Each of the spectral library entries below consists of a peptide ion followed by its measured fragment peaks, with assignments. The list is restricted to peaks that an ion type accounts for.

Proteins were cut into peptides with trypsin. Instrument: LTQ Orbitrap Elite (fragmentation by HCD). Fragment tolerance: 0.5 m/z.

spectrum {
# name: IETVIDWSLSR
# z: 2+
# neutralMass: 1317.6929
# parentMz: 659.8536
175.09	10% y1;
215.17	44% a2;
243.10	51% b2;
326.19	28% b3-H2O;
344.18	29% b3;
443.39	8% b4;
462.35	18% y4;
538.29	7% b5-H2O;
648.39	63% y5;
649.37	21% y5 13C;
763.44	53% y6;
764.35	26% y6 13C;
876.53	100% y7;
877.54	23% y7 13C;
975.60	31% y8;
976.58	15% y8 13C;
1076.61	92% y9;
1077.62	36% y9 13C;
1205.69	13% y10
}
ID confidence: very high

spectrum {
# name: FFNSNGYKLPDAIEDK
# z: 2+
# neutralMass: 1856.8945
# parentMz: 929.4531
262.14	88% y2;
267.07	40% a2;
295.14	23% b2;
373.18	49% y3-H2O;
391.27	39% y3;
409.19	17% b3;
575.35	49% y5;
610.44	26% b5;
667.47	18% b6;
725.63	43% y13 2+;
769.42	17% y7-H2O;
782.40	34% y14 2+;
787.42	100% y7;
788.54	51% y7 13C;
813.33	29% b7-NH3;
855.96	22% y15 2+;
900.52	33% y8;
901.49	18% y8 13C;
1028.64	24% y9;
1071.57	38% b9;
1072.61	25% b9 13C;
1248.71	27% y11;
1249.81	16% y11 13C
}
ID confidence: very high

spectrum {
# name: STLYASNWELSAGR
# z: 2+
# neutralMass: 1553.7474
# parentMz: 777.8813
136.09	20% immonium Y;
161.14	11% a2;
171.02	15% b2-H2O;
189.00	15% b2;
232.17	14% y2;
284.20	98% b3-H2O;
302.23	32% b3;
390.20	40% y4;
503.27	29% y5;
504.25	11% y5 13C;
518.24	15% b5-H2O;
536.26	9% b5;
632.34	35% y6;
720.35	10% b7-NH3;
818.54	38% y7;
819.45	17% y7 13C;
932.51	44% y8;
1001.55	16% y9-H2O;
1019.54	89% y9;
1020.70	37% y9 13C;
1090.64	100% y10;
1091.63	59% y10 13C;
1253.67	47% y11;
1254.69	41% y11 13C;
1366.77	16% y12;
1367.92	10% y12 13C
}
ID confidence: very high

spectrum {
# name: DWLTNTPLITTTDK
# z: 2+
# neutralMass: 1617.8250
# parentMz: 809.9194
147.10	6% y1;
159.09	10% immonium W;
274.14	52% a2;
284.08	24% b2-H2O;
302.11	100% b2;
363.21	7% y3;
415.20	15% b3;
464.33	15% y4;
498.24	8% b4-H2O;
516.26	9% b4;
565.28	35% y5;
566.18	5% y5 13C;
678.47	15% y6;
713.34	5% b6-H2O;
714.47	8% b6-NH3;
791.50	13% y7;
792.48	6% y7 13C;
870.50	5% y8-H2O;
888.59	66% y8;
889.62	21% y8 13C;
971.69	7% y9-H2O;
989.70	21% y9;
990.59	7% y9 13C;
1085.60	9% y10-H2O;
1103.63	33% y10;
1104.61	10% y10 13C;
1186.69	7% y11-H2O;
1204.78	54% y11;
1205.76	27% y11 13C;
1300.78	5% y12-NH3;
1317.79	17% y12;
1318.77	6% y12 13C
}
ID confidence: very high